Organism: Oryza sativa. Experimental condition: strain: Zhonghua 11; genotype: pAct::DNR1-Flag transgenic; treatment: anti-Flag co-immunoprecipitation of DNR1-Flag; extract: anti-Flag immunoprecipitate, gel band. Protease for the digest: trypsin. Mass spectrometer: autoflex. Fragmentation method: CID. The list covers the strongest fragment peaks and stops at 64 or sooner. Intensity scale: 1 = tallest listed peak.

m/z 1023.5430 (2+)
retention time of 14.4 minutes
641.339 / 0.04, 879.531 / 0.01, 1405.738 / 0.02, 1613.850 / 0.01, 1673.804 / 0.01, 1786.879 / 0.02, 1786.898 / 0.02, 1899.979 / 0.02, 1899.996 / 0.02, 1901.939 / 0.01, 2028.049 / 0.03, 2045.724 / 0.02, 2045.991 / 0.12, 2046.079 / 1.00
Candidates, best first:
  VGYIAHPNEADGLHAQLLK (prob. 90%)
Chemical formula: C92H144N26O27; Theoretical neutral mass: 2045.0694 Da; Matched intensity: 84%; Bond coverage: 6 of 18; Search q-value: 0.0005; Order taken from the database: V1-I4, A5-H6, P7-D11, G12-Q16
Fragment assignments: prec at 2046.079 | b6 at 641.339 | b18 at 1899.979 | b17 at 1786.879 | y13 at 1405.738 | b16 at 1673.804 | y8 at 879.531 | y15 at 1613.850